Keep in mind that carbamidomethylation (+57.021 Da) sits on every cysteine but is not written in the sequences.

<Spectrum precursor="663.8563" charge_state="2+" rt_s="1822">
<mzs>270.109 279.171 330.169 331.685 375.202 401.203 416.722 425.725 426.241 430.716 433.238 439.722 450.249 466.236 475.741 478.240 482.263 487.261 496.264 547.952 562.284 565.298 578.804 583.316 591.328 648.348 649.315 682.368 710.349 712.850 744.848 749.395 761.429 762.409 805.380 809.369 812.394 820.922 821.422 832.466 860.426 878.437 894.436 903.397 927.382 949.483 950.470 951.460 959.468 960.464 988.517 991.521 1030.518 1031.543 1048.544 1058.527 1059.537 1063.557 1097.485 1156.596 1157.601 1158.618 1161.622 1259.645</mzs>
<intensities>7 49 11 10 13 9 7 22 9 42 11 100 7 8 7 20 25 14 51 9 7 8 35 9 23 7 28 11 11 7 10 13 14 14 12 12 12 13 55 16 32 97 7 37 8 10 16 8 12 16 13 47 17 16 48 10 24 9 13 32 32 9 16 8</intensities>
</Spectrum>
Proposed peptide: VAPATAHLASELF (confidence 0.99)
Elemental formula: C61H95N15O18
Error: +0.1 ppm
Bonds covered: 8 of 12
Measured neutral mass: 1325.698 Da
Residues whose order the peaks leave open: V1-A2, T5-H7, S10-E11
Annotated peaks: {"279.171": "y2", "1048.544": "b11", "578.804": "y11²⁺", "1157.601": "y11 M+1", "1156.596": "y11", "1059.537": "y10", "591.328": "PATAHL internal", "478.240": "PATAH internal", "1030.518": "b11-H2O", "1161.622": "b12", "832.466": "b9", "761.429": "b8", "988.517": "y9", "330.169": "SEL internal", "401.203": "LASE internal", "648.348": "b7"}

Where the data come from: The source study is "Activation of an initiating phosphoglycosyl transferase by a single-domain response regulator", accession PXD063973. Sample: Myxococcus xanthus DK 1622. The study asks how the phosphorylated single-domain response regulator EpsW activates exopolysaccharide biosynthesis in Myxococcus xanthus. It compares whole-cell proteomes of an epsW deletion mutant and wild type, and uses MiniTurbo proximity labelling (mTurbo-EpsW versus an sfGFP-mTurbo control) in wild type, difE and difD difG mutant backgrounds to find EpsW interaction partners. Sample details: strain: DK1622 background; material: cells. Protease: trypsin. Fragment spectra were generated by HCD and measured on Orbitrap Exploris 480.